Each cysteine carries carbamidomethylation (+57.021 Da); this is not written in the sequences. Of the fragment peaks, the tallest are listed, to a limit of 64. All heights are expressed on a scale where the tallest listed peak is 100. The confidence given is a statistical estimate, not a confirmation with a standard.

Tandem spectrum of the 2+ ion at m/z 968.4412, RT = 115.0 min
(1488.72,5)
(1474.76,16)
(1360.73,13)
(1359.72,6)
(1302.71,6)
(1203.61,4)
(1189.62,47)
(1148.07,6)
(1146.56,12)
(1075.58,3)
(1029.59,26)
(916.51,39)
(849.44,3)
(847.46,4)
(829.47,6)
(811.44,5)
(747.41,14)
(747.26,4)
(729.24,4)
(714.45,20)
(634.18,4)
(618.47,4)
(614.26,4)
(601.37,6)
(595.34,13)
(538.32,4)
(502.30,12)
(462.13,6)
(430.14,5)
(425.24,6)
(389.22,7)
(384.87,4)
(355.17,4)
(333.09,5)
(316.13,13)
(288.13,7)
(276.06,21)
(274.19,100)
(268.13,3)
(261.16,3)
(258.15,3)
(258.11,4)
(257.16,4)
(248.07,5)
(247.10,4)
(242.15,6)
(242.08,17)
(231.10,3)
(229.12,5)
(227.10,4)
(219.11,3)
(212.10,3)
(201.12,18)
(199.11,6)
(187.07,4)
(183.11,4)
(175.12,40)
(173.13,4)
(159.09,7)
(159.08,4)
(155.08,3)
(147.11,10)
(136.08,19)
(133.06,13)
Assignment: DCGEDGLCISDLVLDVR
ID confidence: 0.99
Modified residues: only the fixed ones | Chemical formula: C78H130N22O31S2 | Precursor error: -1.8 ppm | Share of listed intensity explained: 63% | Source protein: Integrin alpha-2 (ITGA2, P17301) | Position in protein: 788-804 | Precursor neutral mass: 1934.868 Da | Stretches of unproven order: D1-C2
Peak labels:
| m/z | ion |
|---|---|
| 159.08 | int(GE-CO) |
| 173.13 | int(IS-CO) |
| 175.12 | y1 |
| 183.11 | int(IS-H2O) |
| 187.07 | int(GE) |
| 201.12 | int(IS) |
| 229.12 | int(DL) |
| 248.07 | a2 |
| 257.16 | y2-NH3 |
| 274.19 | y2 |
| 276.06 | b2 |
| 333.09 | b3 |
| 389.22 | y3 |
| 462.13 | b4 |
| 502.30 | y4 |
| 601.37 | y5 |
| 634.18 | b6 |
| 714.45 | y6 |
| 729.24 | b7-H2O |
| 747.26 | b7 |
| 829.47 | y7 |
| 916.51 | y8 |
| 1029.59 | y9 |
| 1189.62 | y10 |
| 1302.71 | y11 |
| 1359.72 | y12 |
| 1474.76 | y13 |

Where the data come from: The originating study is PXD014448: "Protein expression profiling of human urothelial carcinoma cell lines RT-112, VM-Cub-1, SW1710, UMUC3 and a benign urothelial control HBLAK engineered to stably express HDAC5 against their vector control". The biological source of the sample is Homo sapiens. Digest: trypsin. The measurements used Q Exactive as the mass spectrometer and HCD for fragmentation.